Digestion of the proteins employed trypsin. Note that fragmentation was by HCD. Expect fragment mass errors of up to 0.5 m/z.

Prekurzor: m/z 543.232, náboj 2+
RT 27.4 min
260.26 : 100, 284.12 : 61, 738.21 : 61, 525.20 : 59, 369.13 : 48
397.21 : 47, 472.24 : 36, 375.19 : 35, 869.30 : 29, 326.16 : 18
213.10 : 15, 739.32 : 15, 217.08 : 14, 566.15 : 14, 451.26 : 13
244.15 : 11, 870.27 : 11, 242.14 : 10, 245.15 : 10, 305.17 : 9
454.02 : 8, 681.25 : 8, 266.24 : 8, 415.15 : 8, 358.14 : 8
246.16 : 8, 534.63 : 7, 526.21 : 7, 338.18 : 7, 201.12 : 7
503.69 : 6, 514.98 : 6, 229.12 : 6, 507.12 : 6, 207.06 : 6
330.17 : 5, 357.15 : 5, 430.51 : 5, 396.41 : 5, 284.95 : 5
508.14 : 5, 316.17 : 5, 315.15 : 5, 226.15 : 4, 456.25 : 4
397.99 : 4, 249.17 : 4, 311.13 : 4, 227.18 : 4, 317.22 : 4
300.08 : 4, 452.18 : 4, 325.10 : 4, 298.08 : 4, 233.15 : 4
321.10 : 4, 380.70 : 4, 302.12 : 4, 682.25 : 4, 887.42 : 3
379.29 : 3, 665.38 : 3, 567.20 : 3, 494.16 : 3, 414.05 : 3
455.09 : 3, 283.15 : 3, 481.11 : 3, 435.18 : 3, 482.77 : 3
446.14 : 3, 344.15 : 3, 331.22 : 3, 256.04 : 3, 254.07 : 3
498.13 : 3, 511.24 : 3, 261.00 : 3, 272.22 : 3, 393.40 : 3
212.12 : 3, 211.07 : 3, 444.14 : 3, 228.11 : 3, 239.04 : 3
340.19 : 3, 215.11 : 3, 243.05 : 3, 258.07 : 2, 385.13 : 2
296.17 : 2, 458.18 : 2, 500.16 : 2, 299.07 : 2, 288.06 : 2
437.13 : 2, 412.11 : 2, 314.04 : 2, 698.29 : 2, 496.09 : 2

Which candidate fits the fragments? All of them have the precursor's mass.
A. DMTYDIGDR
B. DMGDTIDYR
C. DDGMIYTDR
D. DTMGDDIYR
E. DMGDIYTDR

Choice D, DTMGDDIYR.

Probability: 0.99
Fragment ions: 338.18 (y2); 451.26 (y3); 566.15 (y4); 284.12 (y4++); 681.25 (y5); 738.21 (y6); 869.30 (y7); 217.08 (b2); 452.18 (y3 iso1); 567.20 (y4 iso1); 682.25 (y5 iso1); 739.32 (y6 iso1); 870.27 (y7 iso1)